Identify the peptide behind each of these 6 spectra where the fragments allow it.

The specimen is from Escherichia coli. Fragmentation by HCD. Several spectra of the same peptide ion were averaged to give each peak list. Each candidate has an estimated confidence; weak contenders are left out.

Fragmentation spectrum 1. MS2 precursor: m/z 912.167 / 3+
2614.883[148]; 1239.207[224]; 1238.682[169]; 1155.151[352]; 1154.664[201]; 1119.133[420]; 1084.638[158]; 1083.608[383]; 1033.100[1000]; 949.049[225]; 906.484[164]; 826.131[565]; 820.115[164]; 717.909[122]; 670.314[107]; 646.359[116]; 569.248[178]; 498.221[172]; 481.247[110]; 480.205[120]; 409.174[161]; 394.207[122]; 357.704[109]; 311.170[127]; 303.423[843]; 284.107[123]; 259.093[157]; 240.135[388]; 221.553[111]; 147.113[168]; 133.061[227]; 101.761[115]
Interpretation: EEPAAATPAPTKEEVLLTEIRDLLK
Certainty: fairly confident
Ions assigned: 147.11 y1, 949.05 y16(2+), 1033.10 y18(2+), 1083.61 y19(2+), 1119.13 y20(2+), 1154.66 y21(2+), 1238.68 y23(2+), 826.13 y23(3+), 259.09 b2, 498.22 b5, 569.25 b6, 670.31 b7, 409.17 b4-18, 480.21 b5-18, 906.48 parent-17(3+), 240.14 int. PAA, 311.17 int. PAAA, 1155.15 y21(2+) M+1

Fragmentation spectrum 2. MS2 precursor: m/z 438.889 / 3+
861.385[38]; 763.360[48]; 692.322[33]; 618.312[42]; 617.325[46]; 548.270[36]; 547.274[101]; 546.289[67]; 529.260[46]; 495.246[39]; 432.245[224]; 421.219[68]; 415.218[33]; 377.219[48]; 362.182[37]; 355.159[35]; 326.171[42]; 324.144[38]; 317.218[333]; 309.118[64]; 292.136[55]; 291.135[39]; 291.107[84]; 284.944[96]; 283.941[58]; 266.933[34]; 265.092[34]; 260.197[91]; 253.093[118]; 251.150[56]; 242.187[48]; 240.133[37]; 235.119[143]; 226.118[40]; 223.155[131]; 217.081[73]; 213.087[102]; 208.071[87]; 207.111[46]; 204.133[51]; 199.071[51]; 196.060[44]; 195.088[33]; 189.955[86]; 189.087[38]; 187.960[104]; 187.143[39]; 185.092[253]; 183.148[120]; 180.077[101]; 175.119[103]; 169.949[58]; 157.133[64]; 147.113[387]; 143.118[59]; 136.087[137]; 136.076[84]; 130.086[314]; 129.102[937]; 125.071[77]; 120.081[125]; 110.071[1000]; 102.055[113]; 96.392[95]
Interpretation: DPIKN[Deamidated]EANN[Deamidated]GLK
Certainty: tentative
Also possible: DPIKNEAN[Deamidated]N[Deamidated]GLK (tentative)
Ions assigned, taking the likeliest candidate: 147.11 y1, 260.20 y2, 317.22 y3, 432.25 y4, 546.29 y5, 617.33 y6, 495.25 y9(2+), 213.09 b2, 326.17 b3, 129.10 y1-18, 130.09 y1-17, 242.19 y2-18, 415.22 y4-17, 529.26 y5-17, 185.09 a2, 102.06 immonium E

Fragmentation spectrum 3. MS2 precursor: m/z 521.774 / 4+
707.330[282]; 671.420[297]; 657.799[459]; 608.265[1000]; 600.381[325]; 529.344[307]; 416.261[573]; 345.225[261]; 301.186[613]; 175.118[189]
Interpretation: DRRDEEVEADVVAAIALGR
Certainty: fairly confident
Ions assigned: 175.12 y1, 345.23 y3, 416.26 y4, 529.34 y5, 600.38 y6, 671.42 y7, 608.27 b10(2+), 657.80 b11(2+), 707.33 b12(2+)

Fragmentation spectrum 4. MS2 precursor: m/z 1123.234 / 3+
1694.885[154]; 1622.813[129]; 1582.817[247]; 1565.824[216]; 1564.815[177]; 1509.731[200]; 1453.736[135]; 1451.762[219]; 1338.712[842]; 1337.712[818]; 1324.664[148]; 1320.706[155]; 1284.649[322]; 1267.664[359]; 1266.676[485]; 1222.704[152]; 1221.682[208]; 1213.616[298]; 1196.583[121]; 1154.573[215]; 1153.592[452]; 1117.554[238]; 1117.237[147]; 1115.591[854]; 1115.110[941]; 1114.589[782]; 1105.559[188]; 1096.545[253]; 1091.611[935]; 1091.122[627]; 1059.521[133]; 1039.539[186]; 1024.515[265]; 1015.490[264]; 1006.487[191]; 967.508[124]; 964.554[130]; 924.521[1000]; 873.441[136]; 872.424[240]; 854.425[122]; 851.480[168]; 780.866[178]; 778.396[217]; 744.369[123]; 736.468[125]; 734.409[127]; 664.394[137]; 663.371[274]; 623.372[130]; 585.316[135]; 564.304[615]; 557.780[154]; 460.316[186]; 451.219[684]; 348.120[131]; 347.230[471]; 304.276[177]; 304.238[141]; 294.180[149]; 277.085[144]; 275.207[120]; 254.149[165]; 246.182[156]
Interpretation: ELGTKDDLLEVAM[Oxidation]ELENIALN[Deamidated]DPYFIEKK
Certainty: fairly confident
Also possible: ELGTKDDLLEVAM[Oxidation]ELEN[Deamidated]IALNDPYFIEKK (doubtful)
Ions assigned, taking the likeliest candidate: 275.21 y2, 664.39 y5, 924.52 y7, 1039.54 y8, 1154.57 y9, 1267.66 y10, 1338.71 y11, 1451.76 y12, 1565.82 y13, 1694.89 y14, 872.42 b8, 1114.59 b10, 557.78 b10(2+), 1213.62 b11, 1284.65 b12, 780.87 b14(2+), 1015.49 b18(2+), 1320.71 y11-18, 854.43 b8-18, 967.51 b9-18, 1096.55 b10-18, 1196.58 b11-17, 1266.68 b12-18, 1006.49 b18-18(2+), 1117.24 parent-18(3+), 1117.55 parent-17(3+), 277.09 int. M[Oxidation]E, 348.12 int. AM[Oxidation]E, 873.44 b8 M+1, 1115.59 b10 M+1

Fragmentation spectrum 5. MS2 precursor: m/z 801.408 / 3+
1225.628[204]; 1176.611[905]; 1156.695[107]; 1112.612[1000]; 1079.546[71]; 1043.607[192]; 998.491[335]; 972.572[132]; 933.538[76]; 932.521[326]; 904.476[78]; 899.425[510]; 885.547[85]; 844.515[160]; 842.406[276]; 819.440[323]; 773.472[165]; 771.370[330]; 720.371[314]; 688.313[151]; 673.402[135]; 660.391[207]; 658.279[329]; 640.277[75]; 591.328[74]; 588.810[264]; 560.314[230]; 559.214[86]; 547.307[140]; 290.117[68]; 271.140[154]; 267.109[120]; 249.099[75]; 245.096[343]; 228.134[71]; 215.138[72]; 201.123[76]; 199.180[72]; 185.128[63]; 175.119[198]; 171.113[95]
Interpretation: EHYEVIAGVN[Deamidated]IPM[Oxidation]LVETLMAR
Certainty: confident
Ions assigned: 175.12 y1, 591.33 y5, 720.37 y6, 819.44 y7, 932.52 y8, 1176.61 y10, 588.81 y10(2+), 267.11 b2, 559.21 b4, 658.28 b5, 771.37 b6, 842.41 b7, 899.43 b8, 998.49 b9, 1112.61 y10-64, 249.10 b2-18, 640.28 b5-18, 185.13 int. IA, 215.14 int. TL, 228.13 int. AGV, 245.10 int. PM[Oxidation], 933.54 y8 M+1

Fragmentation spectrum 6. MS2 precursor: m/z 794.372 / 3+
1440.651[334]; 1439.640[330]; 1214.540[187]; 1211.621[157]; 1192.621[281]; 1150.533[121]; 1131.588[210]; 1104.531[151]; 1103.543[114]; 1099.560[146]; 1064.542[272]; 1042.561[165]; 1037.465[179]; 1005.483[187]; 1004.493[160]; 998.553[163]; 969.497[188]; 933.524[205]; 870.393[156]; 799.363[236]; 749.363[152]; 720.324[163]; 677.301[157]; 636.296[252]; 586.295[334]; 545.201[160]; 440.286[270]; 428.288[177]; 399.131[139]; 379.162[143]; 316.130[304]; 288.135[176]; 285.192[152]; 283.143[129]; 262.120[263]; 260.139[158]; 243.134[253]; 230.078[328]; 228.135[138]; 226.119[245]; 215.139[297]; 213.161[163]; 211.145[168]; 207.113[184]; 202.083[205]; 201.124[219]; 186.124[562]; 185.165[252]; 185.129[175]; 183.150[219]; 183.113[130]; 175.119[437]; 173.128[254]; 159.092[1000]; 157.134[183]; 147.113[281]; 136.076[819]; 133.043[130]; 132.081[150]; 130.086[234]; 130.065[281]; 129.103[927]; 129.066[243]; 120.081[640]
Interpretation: DNWEIVGKPQSQEAYGC[Carbamidomethyl]MLR
Certainty: fairly confident
Ions assigned: 175.12 y1, 636.30 y5, 799.36 y6, 870.39 y7, 1214.54 y10, 1439.64 y12, 720.32 y12(2+), 230.08 b2, 545.20 b4, 399.13 b3-17, 202.08 a2, 285.19 int. VGK, 133.04 immonium C(cam), 136.08 immonium Y, 159.09 immonium W, 1440.65 y12 M+1